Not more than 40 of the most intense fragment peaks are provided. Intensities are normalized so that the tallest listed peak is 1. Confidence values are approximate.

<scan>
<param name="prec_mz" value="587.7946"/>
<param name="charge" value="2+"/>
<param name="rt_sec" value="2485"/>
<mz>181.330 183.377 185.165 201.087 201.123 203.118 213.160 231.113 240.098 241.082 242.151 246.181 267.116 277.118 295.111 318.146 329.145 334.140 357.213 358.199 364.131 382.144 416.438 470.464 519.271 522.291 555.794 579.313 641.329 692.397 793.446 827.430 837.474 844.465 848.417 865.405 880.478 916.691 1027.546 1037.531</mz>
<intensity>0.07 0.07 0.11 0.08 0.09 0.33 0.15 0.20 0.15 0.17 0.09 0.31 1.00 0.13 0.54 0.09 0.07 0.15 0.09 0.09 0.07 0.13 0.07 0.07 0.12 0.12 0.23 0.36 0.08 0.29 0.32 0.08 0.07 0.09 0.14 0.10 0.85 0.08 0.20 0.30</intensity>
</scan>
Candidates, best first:
1) M[Oxidation]FSTLGFEVK (0.99)
PTMs: oxidation on M1
Error: +0.6 ppm
Peak annotations:
246.181: y2
522.291: y4
579.313: y5
692.397: y6
793.446: y7
880.478: y8
1027.546: y9
295.111: b2
382.144: b3
357.213: y3-H2O
358.199: y3-NH3
231.113: b2-CH4SO
318.146: b3-CH4SO
364.131: b3-H2O
865.405: b8-CH4SO
267.116: a2
555.794: precursor-CH4SO²⁺
277.118: int FE
334.140: int GFE

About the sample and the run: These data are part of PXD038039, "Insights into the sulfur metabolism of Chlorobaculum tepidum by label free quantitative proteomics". Species of origin: Chlorobaculum tepidum TLS. Conditions of this sample: material: extracellular sulfur globules; time: 20 hours post incubation. enzyme=trypsin. Which fragmentation method? HCD.